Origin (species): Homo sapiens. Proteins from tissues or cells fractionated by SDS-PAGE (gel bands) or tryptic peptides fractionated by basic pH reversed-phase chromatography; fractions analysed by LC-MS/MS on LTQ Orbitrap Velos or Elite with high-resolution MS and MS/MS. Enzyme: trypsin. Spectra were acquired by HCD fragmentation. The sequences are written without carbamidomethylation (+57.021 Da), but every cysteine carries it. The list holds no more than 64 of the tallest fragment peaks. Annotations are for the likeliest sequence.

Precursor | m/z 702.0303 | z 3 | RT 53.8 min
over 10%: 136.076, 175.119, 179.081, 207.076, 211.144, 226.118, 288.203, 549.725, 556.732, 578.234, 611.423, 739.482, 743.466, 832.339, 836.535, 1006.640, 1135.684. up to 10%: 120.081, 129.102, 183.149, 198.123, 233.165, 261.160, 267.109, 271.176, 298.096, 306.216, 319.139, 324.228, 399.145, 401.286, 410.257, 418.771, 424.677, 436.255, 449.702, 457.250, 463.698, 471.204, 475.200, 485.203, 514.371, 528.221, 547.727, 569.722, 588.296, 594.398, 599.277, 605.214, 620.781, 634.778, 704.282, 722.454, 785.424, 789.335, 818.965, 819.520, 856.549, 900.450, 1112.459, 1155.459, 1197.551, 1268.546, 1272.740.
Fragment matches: 175.119 = y1 | 288.203 = y2 | 401.286 = y3 | 514.371 = y4 | 611.423 = y5 | 306.216 = y5++ | 739.482 = y6 | 836.535 = y7 | 418.771 = y7++ | 1006.640 = y9 | 1135.684 = y10 | 1272.740 = y11 | 818.965 = y14++ | 207.076 = b1 | 605.214 = b4 | 704.282 = b5 | 832.339 = b6 | 485.203 = b7++ | 549.725 = b8++ | 1155.459 = b9 | 578.234 = b9++ | 1268.546 = b10 | 634.778 = b10++ | 271.176 = y2-NH3 | 594.398 = y5-NH3 | 722.454 = y6-NH3 | 410.257 = y7-NH3++ | 569.722 = b9-NH3++ | 179.081 = a1 | 183.149 = internal LP-CO | 198.123 = internal PQ-CO | 211.144 = internal LP | 226.118 = internal PQ | 267.109 = internal HE | 298.096 = internal CH | 324.228 = internal PLI | 399.145 = internal TCH | 436.255 = internal LPQP | 136.076 = immonium Y
Matches:
  [Carbamyl]-YTCHVQHEGLPQPLILR: secure
Mods: carbamylation on the N-terminus
Elemental formula: C93H146N28O26S
Monoisotopic mass: 2103.0684 Da
Precursor error: +0.3 ppm
Explained intensity: 75%
Taxon: Homo sapiens